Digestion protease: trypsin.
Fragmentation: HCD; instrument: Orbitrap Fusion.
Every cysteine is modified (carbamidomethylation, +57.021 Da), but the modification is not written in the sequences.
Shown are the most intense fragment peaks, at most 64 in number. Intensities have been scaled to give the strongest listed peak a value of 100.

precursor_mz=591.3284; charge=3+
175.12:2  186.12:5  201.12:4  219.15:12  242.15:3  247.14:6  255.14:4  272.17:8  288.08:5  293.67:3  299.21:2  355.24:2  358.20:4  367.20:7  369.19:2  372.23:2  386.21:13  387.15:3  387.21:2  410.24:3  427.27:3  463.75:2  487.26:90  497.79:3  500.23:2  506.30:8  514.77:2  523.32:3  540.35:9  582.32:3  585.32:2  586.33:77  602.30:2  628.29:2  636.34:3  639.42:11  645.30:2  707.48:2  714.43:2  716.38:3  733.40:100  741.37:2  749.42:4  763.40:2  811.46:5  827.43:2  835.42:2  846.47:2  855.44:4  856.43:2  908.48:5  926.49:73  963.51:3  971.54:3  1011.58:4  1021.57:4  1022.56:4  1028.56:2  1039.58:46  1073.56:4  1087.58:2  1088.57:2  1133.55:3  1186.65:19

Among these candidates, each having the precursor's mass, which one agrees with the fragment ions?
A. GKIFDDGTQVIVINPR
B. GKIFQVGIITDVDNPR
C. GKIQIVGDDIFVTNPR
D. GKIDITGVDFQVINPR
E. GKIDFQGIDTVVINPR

The answer is GKIQIVGDDIFVTNPR, option C.

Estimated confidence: 0.99
Peak assignments: y1 = 175.12; b2 = 186.12; internal VT = 201.12; internal FV-CO = 219.15; internal IQ = 242.15; internal FV = 247.14; y2-NH3 = 255.14; y2 = 272.17; internal GDD = 288.08; y5++ = 293.67; b3 = 299.21; internal IQI = 355.24; y6-H2O++ = 358.20; y6++ = 367.20; y3-NH3 = 369.19; y3 = 386.21; internal VGDD = 387.15; b4-NH3 = 410.24; b4 = 427.27; b9++ = 463.75; y4 = 487.26; b5-NH3 = 523.32; b5 = 540.35; parent-H2O+++ = 585.32; y5 = 586.33; b6 = 639.42; y6-NH3 = 716.38; y6 = 733.40; b8 = 811.46; y7 = 846.47; b9-H2O = 908.48; b9 = 926.49; a10 = 1011.58; b10-H2O = 1021.57; b10-NH3 = 1022.56; b10 = 1039.58; y10 = 1133.55; b11 = 1186.65